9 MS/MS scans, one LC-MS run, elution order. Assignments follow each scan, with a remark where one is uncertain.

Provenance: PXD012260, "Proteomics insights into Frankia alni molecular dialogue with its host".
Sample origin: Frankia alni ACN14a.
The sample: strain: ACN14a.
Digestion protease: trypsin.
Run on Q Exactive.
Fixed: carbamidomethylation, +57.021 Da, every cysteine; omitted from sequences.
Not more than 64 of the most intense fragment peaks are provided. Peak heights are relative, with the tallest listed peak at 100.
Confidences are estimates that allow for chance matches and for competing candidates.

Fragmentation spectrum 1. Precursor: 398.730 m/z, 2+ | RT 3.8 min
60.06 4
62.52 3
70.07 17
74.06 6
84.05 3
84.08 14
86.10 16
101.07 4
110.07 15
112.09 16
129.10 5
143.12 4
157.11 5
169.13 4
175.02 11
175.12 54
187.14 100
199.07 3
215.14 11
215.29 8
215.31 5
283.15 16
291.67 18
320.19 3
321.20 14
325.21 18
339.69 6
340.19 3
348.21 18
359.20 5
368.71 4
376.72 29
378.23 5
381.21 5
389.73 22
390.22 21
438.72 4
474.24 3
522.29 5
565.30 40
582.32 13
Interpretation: unknown

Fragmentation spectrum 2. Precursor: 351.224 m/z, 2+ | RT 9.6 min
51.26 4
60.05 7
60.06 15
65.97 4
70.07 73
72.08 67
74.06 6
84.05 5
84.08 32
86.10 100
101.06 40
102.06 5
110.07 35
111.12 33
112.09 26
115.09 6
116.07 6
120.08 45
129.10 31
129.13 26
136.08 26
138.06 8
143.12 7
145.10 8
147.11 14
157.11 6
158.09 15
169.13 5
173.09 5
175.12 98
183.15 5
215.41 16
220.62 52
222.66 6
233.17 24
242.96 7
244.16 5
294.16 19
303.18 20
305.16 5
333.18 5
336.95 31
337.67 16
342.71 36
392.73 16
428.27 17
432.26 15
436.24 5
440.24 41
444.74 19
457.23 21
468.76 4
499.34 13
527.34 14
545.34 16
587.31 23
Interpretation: unassigned

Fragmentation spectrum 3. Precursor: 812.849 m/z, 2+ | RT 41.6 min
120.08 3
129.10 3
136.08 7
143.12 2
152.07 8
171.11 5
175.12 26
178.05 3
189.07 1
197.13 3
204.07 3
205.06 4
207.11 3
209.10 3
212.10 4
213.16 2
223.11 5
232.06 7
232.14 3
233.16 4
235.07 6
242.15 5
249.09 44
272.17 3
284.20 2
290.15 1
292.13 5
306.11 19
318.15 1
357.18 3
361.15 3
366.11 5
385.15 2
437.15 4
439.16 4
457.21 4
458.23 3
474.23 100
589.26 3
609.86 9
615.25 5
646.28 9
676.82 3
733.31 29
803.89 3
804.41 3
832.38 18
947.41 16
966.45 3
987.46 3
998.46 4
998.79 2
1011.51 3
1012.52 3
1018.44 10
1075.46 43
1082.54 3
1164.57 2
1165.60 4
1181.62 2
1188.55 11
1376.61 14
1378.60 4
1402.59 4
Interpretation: none found

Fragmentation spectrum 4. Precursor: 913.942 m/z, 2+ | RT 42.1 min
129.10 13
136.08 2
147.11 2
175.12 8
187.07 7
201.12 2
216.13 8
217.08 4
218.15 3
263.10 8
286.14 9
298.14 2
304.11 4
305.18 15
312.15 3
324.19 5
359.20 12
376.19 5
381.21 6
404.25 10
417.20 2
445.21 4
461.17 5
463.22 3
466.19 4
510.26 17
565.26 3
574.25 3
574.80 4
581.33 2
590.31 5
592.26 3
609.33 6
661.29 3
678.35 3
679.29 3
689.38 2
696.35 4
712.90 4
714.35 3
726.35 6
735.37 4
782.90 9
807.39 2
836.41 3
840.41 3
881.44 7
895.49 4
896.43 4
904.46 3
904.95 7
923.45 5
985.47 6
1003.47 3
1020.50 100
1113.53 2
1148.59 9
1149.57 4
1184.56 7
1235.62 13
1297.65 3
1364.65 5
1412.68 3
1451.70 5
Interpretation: FDLSESKPSTGLVMCR (near certain)
Annotation:
175.12 → y1
466.19 → y3
565.26 → y4
678.35 → y5
735.37 → y6
836.41 → y7
923.45 → y8
1020.50 → y9
1148.59 → y10
574.80 → y10^2
1235.62 → y11
1364.65 → y12
1451.70 → y13
726.35 → y13^2
782.90 → y14^2
840.41 → y15^2
263.10 → b2
376.19 → b3
463.22 → b4
592.26 → b5
679.29 → b6
807.39 → b7
1003.47 → y9-NH3
445.21 → b4-H2O
574.25 → b5-H2O
661.29 → b6-H2O
201.12 → int(LS)
216.13 → int(SK)
217.08 → int(SE)
286.14 → int(PST)
304.11 → int(SES)

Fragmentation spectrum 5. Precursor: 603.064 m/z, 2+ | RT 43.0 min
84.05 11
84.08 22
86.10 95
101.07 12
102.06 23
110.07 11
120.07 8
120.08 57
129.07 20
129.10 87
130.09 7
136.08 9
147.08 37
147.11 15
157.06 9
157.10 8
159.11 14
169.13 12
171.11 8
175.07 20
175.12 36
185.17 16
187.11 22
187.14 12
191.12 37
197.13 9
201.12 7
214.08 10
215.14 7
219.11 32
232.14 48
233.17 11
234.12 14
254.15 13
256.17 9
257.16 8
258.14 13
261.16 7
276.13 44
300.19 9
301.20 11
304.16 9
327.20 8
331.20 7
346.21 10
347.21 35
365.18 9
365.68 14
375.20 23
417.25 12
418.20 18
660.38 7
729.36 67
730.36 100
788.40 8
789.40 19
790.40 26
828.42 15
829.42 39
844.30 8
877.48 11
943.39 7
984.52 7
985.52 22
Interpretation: no confident match

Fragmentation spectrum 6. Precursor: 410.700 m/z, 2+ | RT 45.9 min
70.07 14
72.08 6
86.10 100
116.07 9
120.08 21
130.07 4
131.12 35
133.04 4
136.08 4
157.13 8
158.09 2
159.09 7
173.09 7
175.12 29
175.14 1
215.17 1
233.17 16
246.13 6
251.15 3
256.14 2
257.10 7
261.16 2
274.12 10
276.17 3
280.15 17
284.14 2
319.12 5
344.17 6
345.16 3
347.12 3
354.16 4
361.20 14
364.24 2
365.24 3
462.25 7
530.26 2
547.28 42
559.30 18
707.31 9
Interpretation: no confident match

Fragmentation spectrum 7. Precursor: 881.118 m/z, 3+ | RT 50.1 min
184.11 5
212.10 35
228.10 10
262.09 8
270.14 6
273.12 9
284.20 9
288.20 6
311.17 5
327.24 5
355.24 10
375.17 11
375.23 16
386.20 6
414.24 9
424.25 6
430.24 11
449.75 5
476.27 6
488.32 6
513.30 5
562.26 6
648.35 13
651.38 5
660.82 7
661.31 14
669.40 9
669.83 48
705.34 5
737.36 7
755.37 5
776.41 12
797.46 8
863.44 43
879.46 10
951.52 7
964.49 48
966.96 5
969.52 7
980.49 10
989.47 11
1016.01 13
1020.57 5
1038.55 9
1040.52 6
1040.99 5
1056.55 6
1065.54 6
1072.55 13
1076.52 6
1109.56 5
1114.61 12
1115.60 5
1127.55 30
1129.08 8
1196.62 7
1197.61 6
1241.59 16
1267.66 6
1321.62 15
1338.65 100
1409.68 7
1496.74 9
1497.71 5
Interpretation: not identified

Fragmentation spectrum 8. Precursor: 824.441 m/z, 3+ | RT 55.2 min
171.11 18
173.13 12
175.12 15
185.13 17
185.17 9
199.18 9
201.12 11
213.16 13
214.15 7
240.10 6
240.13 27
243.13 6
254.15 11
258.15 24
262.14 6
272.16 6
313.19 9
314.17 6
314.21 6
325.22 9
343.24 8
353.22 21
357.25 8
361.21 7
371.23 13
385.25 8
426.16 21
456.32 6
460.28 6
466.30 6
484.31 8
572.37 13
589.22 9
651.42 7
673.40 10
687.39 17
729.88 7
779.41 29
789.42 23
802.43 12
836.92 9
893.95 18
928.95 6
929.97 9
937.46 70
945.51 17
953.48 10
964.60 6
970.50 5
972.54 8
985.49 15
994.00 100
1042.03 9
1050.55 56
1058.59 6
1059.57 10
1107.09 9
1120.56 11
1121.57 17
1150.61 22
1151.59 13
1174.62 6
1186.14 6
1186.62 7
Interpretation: unknown
Some peaks fit a peptide that may have been co-isolated: VASLIISNDVLNNFPADDLQRR (3+, m/z 824.11): b2 171.11, y1 175.12, b3 258.15, b4 371.23, b5 484.31, y4 572.37, y5 687.39, y8 970.50

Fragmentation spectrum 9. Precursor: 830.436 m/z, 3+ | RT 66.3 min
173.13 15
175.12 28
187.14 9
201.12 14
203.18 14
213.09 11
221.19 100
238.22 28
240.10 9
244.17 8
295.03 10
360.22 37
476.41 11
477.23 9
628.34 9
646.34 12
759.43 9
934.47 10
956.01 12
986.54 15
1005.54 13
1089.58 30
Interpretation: no reliable match